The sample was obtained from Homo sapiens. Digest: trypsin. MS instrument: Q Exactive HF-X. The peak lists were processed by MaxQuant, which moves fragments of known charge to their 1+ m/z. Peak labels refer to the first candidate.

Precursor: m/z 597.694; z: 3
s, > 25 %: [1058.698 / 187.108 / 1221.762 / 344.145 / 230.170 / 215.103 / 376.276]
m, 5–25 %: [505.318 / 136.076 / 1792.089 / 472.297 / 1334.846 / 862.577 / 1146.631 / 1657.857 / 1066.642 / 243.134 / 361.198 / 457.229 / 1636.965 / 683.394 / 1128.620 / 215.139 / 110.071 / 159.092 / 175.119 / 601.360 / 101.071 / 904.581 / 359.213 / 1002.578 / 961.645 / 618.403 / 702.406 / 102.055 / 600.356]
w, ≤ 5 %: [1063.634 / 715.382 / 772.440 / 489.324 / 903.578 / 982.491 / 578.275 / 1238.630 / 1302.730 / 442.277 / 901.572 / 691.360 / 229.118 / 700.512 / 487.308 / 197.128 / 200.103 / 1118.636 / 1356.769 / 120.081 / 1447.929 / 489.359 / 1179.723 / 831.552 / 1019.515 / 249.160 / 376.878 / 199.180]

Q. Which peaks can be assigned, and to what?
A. y1 = 376.28; y2 = 505.32; y3 = 862.58; y4 = 961.65; y5 = 1058.70; y6 = 1221.76; y7 = 1334.85; y8 = 1447.93; b2 = 215.10; b3 = 344.15; b4 = 457.23; y2-H2O = 487.31; a2 = 187.11; PV internal = 197.13; EL-CO internal = 215.14; VE internal = 229.12; EL internal = 243.13; imm E = 102.06; imm Y = 136.08; cleaved tag = 230.17

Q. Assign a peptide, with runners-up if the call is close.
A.
1. DVELLYPVK(tmt)EK(tmt), 99%

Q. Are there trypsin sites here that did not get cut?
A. The count is 1, after K9.

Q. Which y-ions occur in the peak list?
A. y1, y2, y3, y4, y5, y6, y7 and y8.